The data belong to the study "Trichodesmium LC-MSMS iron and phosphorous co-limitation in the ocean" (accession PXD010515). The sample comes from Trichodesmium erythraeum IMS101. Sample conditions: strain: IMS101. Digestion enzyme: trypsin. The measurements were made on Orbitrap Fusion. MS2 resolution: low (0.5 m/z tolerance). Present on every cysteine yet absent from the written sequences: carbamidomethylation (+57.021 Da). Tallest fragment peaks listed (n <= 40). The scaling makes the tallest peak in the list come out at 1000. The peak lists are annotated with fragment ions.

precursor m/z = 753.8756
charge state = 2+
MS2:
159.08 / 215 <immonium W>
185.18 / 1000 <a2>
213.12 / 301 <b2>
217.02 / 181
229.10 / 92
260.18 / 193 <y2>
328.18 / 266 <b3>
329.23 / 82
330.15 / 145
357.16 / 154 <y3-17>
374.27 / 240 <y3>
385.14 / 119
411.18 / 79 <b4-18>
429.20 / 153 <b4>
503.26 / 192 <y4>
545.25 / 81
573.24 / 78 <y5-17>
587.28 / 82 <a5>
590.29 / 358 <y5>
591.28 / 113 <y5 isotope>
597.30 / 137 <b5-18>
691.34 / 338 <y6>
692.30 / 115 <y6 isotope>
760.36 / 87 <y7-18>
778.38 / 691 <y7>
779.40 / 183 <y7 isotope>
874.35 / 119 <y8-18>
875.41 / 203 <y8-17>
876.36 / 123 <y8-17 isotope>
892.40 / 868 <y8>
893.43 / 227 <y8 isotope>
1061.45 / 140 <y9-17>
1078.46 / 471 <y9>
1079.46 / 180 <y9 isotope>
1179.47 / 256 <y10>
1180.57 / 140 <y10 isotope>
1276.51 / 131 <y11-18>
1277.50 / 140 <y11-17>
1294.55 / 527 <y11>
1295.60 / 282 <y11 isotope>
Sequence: VIDTWNSTSENLK
Reliability: secure
Modifications: none
Cleavages seen: 10 of 12
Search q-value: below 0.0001
Protein match: DNA-directed RNA polymerase subunit beta' (rpoC2, Q110H3)
Measured neutral mass: 1505.737 Da